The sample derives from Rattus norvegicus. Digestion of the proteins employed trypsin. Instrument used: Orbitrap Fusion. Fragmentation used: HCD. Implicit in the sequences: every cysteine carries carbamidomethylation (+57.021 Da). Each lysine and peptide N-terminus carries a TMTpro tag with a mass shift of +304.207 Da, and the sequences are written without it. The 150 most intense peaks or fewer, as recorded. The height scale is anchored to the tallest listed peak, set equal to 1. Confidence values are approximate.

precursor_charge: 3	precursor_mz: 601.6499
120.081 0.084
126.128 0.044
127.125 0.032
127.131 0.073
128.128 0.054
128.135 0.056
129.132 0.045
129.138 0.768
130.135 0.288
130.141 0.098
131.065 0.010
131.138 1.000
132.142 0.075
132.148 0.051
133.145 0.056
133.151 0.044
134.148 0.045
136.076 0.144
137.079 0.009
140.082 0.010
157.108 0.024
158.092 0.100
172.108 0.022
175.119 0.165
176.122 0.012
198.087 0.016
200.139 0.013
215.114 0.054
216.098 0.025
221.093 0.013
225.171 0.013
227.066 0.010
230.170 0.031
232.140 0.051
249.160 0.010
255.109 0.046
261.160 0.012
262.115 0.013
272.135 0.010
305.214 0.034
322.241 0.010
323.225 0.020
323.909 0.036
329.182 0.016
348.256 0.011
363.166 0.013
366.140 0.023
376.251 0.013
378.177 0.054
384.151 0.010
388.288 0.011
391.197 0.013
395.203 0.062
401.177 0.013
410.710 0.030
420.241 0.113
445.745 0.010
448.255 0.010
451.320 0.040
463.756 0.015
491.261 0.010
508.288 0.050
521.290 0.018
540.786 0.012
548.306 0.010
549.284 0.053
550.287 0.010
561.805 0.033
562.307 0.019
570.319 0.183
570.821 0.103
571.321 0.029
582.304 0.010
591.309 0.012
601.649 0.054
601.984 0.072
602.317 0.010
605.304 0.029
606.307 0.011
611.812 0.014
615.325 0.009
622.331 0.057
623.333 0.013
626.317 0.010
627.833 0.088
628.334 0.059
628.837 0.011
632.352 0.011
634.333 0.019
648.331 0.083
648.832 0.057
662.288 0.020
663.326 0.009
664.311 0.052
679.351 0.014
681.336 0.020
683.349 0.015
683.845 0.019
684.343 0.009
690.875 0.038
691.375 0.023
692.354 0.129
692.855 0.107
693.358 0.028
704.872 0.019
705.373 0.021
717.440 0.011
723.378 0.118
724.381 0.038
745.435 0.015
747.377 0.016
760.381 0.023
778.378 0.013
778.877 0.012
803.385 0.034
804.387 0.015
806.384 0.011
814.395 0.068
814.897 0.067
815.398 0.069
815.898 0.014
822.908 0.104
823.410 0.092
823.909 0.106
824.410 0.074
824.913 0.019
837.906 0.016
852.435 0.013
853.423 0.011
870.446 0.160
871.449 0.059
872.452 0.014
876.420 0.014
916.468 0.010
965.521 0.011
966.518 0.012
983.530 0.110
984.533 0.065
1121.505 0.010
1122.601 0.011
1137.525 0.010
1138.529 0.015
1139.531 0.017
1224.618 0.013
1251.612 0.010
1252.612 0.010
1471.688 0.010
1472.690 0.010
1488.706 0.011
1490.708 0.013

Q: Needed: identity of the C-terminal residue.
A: That is arginine (R).

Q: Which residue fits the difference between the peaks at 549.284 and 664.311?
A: They sit 115.027 apart, and that matches aspartate (D) (residue mass 115.027).

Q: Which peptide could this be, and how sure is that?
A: DEDRIFTNLYGR
Confidence: almost certain
Competing matches: none

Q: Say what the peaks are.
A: 131.138 -> tag reporter, 129.138 -> tag reporter, 130.135 -> tag reporter, 570.319 -> y9^2, 175.119 -> y1, 870.446 -> y7, 136.076 -> imm(Y), 692.354 -> y11^2, 723.378 -> y6, 420.241 -> b1, 983.530 -> y8, 692.855 -> y11^2 13C, 570.821 -> y9^2 13C, 158.092 -> y1-17, 130.141 -> tag reporter, 627.833 -> y10^2, 120.081 -> imm(F), 648.331 -> b8^2, 132.142 -> tag reporter, 127.131 -> tag reporter, 601.984 -> precursor^3 13C, 984.533 -> y8 13C, 395.203 -> y3, 628.334 -> y10^2 13C, 871.449 -> y7 13C, 648.832 -> b8^2 13C, 622.331 -> y5, 133.145 -> tag reporter, 128.135 -> tag reporter, 215.114 -> y2-17, 601.649 -> precursor^3, 128.128 -> tag reporter, 378.177 -> y3-17, 549.284 -> b2, 664.311 -> b3, 232.140 -> y2, 132.148 -> tag reporter, 508.288 -> y4, 134.148 -> tag reporter, 129.132 -> tag reporter, 133.151 -> tag reporter, 126.128 -> tag reporter, 724.381 -> y6 13C, 305.214 -> cleaved tag, 803.385 -> b4-17, 561.805 -> y9-17^2, 127.125 -> tag reporter, 410.710 -> b4^2, 605.304 -> y5-17, 571.321 -> y9^2 13C2, 693.358 -> y11^2 13C2, 216.098 -> int(TN), 157.108 -> y1-18, 705.373 -> y6-18, 704.872 -> b9^2, 562.307 -> y9-17^2 13C, 683.845 -> y11-17^2, 521.290 -> a2, 329.182 -> int(TNL), 198.087 -> int(TN-18), 804.387 -> b4-17 13C, 683.349 -> y11-18^2, 872.452 -> y7 13C2, 852.435 -> y7-18, 221.093 -> int(YG), 391.197 -> int(NLY), 363.166 -> int(FTN), 401.177 -> int(EDR), 623.333 -> y5 13C, 591.309 -> b7^2, 966.518 -> y8-18 13C, 261.160 -> int(IF), 540.786 -> b6^2, 176.122 -> y1 13C, 853.423 -> y7-17, 628.837 -> y10^2 13C2, 606.307 -> y5-17 13C, 1122.601 -> y9-17, 965.521 -> y8-18, 916.468 -> b5-17, 491.261 -> y4-17, 582.304 -> b7-18^2, 550.287 -> b2 13C, 602.317 -> precursor^3 13C2, 272.135 -> int(DR), 137.079 -> imm(Y) 13C, 684.343 -> y11-17^2 13C

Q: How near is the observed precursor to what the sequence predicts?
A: Using the theoretical m/z of 601.6501, one obtains an error of -0.3 ppm.

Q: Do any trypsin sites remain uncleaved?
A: 1, namely after R4.

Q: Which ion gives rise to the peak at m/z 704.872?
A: m/z 704.872 is labelled b9^2, which refers to the first 9 residues (DEDRIFTNL), charge 2+.

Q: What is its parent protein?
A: NADH dehydrogenase [ubiquinone] flavoprotein 1, mitochondrial (Ndufv1, A0A8I6ALF5), residues 37 to 48.